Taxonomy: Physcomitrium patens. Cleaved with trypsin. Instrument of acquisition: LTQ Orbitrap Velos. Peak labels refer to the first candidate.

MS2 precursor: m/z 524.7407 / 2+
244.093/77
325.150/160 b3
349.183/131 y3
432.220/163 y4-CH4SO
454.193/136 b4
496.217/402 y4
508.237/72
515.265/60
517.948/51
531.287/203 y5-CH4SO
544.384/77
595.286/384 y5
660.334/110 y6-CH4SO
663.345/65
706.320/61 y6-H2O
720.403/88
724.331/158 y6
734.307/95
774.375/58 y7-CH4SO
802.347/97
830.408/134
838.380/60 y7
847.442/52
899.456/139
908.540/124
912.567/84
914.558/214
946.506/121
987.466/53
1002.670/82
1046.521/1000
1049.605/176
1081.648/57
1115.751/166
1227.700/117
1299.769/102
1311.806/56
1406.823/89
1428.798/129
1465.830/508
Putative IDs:
- [Gln->pyro-Glu]-QVNEVM[Oxidation]SSR, high
Mods: cyclisation to pyroglutamate on the N-terminus and oxidation on M6
Elemental formula: C41H69N13O17S
Monoisotopic mass: 1047.4655 Da
Precursor mass error: +1.3 ppm
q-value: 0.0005
Order taken from the database: Q1-V2, S7-R9